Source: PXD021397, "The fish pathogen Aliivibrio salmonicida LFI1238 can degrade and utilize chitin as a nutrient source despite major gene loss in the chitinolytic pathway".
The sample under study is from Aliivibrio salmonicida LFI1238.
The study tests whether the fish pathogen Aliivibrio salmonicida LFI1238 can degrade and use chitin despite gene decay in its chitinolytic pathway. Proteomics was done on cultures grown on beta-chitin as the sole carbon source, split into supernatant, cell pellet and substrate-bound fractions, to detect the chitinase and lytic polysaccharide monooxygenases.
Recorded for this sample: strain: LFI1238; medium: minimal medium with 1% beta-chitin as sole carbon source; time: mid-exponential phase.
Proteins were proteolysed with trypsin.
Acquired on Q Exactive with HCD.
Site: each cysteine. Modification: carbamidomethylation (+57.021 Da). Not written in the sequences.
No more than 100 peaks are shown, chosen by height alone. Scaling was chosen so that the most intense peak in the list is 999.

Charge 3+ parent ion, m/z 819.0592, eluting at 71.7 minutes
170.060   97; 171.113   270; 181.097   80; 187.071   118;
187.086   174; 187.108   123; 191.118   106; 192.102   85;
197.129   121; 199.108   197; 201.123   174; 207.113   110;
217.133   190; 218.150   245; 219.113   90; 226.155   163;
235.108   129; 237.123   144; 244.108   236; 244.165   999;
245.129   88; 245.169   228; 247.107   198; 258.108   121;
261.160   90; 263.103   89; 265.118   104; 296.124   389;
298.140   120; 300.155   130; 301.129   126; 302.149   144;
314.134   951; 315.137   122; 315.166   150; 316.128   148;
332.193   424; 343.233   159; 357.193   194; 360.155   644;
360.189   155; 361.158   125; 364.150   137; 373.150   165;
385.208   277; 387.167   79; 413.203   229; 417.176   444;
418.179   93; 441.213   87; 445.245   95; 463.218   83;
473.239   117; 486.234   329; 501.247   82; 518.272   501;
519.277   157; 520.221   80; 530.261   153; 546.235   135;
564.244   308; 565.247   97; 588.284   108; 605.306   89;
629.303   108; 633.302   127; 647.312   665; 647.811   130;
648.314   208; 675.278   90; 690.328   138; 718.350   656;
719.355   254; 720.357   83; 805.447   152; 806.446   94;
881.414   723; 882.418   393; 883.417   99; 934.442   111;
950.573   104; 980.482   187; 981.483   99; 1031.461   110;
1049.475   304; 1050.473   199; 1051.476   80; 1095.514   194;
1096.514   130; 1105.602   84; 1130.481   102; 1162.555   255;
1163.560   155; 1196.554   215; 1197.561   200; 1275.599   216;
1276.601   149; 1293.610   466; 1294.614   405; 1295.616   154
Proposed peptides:
- LGWEFGPFDIPTDVYAEWNAK [firm]
Molecular formula: C118H159N25O33
Theoretical neutral mass: 2454.1532 Da
Mass error: +1.0 ppm
Intensity explained: 66%
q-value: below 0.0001
Residues the ladder does not order: L1-G2, P7-F8, A20-K21
Fragment matches: 218.150 y2 +AK | 332.193 y3 +N | 518.272 y4 +W | 647.312 y5 +E | 718.350 y6 +A | 881.414 y7 +Y | 441.213 y7^2+ | 980.482 y8 +V | 1095.514 y9 +D | 1196.554 y10 +T | 1293.610 y11 +P | 171.113 b2 +LG | 357.193 b3 +W | 486.234 b4 +E | 633.302 b5 +F | 690.328 b6 +G | 934.442 b8 +PF | 1049.475 b9 +D | 1162.555 b10 +I | 201.123 y2-17 | 315.166 y3-17 | 501.247 y4-17 | 629.303 y5-18 | 1275.599 y11-18 | 1031.461 b9-18 | 605.306 a5 | 296.124 internal PTD-18 | 302.149 internal FGP | 314.134 internal PTD | 360.155 internal PFD | 364.150 internal YAE | 373.150 internal GWE | 387.167 internal AEW | 413.203 internal PTDV | 417.176 internal GPFD | 463.218 internal VYAE | 473.239 internal PFDI | 520.221 internal GWEF | 315.137 internal PTD iso1 | 361.158 internal PFD iso1 | 418.179 internal GPFD iso1 | 519.277 y4 iso1 | 648.314 y5 iso1 | 719.355 y6 iso1 | 720.357 y6 iso2 | 882.418 y7 iso1 | 883.417 y7 iso2 | 981.483 y8 iso1 | 1050.473 b9 iso1 | 1051.476 b9 iso2 | 1096.514 y9 iso1 | 1163.560 b10 iso1 | 1197.561 y10 iso1 | 1276.601 y11-18 iso1 | 1294.614 y11 iso1 | 1295.616 y11 iso2